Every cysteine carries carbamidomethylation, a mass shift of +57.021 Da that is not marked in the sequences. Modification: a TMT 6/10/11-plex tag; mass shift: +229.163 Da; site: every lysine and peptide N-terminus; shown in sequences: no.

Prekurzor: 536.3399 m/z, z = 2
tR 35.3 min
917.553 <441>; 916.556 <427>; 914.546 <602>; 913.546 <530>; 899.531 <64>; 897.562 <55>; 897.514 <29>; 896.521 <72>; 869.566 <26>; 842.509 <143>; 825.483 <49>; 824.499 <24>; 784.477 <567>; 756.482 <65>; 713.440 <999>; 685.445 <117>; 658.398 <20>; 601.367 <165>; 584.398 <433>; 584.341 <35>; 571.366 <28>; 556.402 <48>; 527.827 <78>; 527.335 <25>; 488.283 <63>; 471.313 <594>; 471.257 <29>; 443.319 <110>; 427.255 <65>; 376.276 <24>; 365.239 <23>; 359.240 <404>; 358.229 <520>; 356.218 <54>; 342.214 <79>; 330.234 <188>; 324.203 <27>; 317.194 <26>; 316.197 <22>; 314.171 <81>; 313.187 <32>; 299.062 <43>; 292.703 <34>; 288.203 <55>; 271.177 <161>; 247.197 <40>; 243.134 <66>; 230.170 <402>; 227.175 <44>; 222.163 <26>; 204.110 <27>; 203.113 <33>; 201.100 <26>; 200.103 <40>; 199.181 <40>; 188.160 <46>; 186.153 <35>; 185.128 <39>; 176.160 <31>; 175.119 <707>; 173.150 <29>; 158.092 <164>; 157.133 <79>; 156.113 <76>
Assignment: QILEALR (moderate, 70%); QLLEALR (very low, 25%)
Assignments under the best match: y1 +R at 175.12, y2 +L at 288.20, y3 +A at 359.24, y4 +E at 488.28, y5 +L at 601.37, b1 +Q at 358.23, b2 +I at 471.31, b3 +L at 584.40, b4 +E at 713.44, b5 +A at 784.48, b6 +L at 897.56, y1-NH3 at 158.09, y2-NH3 at 271.18, y3-NH3 at 342.21, y4-NH3 at 471.26, y5-NH3 at 584.34, a1 at 330.23, a2 at 443.32, a3 at 556.40, a4 at 685.45, a5 at 756.48, a6 at 869.57, parent-H2O²⁺ at 527.34, parent-NH3²⁺ at 527.83, int AL-CO at 157.13, int AL at 185.13, int IL-CO at 199.18, int IL at 227.18, int LE at 243.13, int LEA at 314.17, int ILE at 356.22, int ILEA at 427.26, tag ion at 230.17

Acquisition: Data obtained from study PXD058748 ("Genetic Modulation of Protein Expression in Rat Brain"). The specimen is from Rattus norvegicus. Sample conditions: material: whole brain. Cleavage enzyme: trypsin. Run on Orbitrap Fusion, fragmented with HCD.